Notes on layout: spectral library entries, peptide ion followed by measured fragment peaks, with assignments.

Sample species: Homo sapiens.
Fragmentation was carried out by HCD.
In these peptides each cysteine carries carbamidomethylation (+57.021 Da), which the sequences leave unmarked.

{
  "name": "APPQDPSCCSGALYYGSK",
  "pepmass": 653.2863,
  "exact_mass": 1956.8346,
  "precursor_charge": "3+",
  "mz_array": [1105.50, 1023.40, 945.47, 936.36, 858.43, 853.35, 805.34, 801.41, 776.33, 730.37, 705.30, 693.32, 675.31, 617.29, 545.27, 509.23, 454.23, 438.20, 418.17, 394.21, 353.15, 341.14, 324.65, 323.17, 319.17, 291.17, 234.15, 219.08, 186.09, 169.10, 156.08, 152.07, 147.11, 141.10, 138.05, 136.08, 133.04, 129.10, 129.07, 116.02],
  "intensity_array": [12, 27, 35, 31, 44, 15, 27, 19, 30, 40, 41, 21, 16, 46, 69, 40, 51, 41, 13, 17, 14, 23, 20, 8, 15, 48, 14, 18, 16, 36, 13, 14, 20, 42, 25, 44, 100, 18, 13, 13],
  "assignment": ["y10", "", "y9", "", "y8", "b8", "", "y7", "", "y6", "", "b7", "b7-H2O", "y5", "", "b5", "y4", "int PPQD", "", "b4", "", "int PQD", "", "int PPQ", "", "y3", "y2", "", "", "b2", "", "", "y1", "a2", "", "Imm-Y", "Imm-C(cam)", "y1-H2O", "int GA", ""]
}
Estimated probability: 99%

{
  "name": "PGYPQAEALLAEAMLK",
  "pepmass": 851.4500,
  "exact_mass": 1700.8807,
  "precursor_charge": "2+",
  "mz_array": [1384.77, 1311.67, 1287.70, 1159.64, 1088.60, 1040.54, 960.55, 959.56, 927.46, 888.53, 775.43, 743.33, 723.41, 692.88, 684.38, 662.35, 610.32, 609.33, 591.32, 520.78, 498.29, 497.23, 462.27, 426.20, 415.20, 409.17, 391.24, 387.20, 318.14, 297.16, 272.12, 260.20, 226.12, 201.09, 155.08, 147.11, 136.08, 129.10, 127.09, 115.09],
  "intensity_array": [60, 9, 8, 58, 29, 11, 10, 47, 21, 28, 41, 9, 7, 31, 10, 28, 9, 7, 9, 18, 9, 9, 41, 27, 8, 10, 12, 8, 47, 36, 8, 19, 76, 11, 100, 10, 53, 9, 10, 8],
  "assignment": ["y13", "b13", "y12", "y11", "y10", "b10", "", "y9", "b9", "y8", "y7", "b7", "", "y13²⁺", "y13-NH3²⁺", "y6", "int PQAEAL", "", "y5", "", "", "", "y4", "int PQAE", "b4", "", "y3", "a4", "b3", "int PQA", "int AEA", "y2", "int PQ", "int AE", "b2", "y1", "Imm-Y", "y1-H2O", "a2", ""]
}
Estimated probability: 99%

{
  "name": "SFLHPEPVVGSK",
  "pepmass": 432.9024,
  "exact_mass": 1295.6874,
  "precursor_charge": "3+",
  "mz_array": [812.45, 711.34, 586.35, 531.80, 522.29, 489.30, 485.25, 477.24, 475.26, 466.25, 406.73, 398.22, 390.23, 330.95, 324.15, 320.92, 296.20, 293.68, 291.17, 251.15, 235.10, 234.14, 234.12, 227.10, 223.15, 210.95, 208.95, 207.11, 199.11, 197.13, 178.13, 169.13, 166.06, 162.09, 147.11, 136.08, 130.09, 129.10, 120.08, 110.07],
  "intensity_array": [79, 10, 41, 6, 5, 5, 8, 5, 15, 6, 5, 10, 28, 5, 7, 4, 4, 5, 18, 60, 9, 5, 21, 7, 15, 11, 7, 100, 6, 5, 4, 5, 17, 9, 7, 5, 4, 9, 21, 23],
  "assignment": ["y8", "b6", "y6", "y10²⁺", "int PEPVV", "y5", "b4", "int LHPE", "y9²⁺", "y9-H2O²⁺", "y8²⁺", "y8-NH3²⁺", "y4", "", "int PEP", "", "int PVV", "y6²⁺", "y3", "int LH", "b2", "y2", "b4-H2O²⁺", "int PE", "int LH-CO", "", "", "a2", "int PE-CO", "int PV", "", "int PV-CO", "", "", "y1", "", "y1-NH3", "y1-H2O", "Imm-F", "Imm-H"]
}
Estimated probability: 99%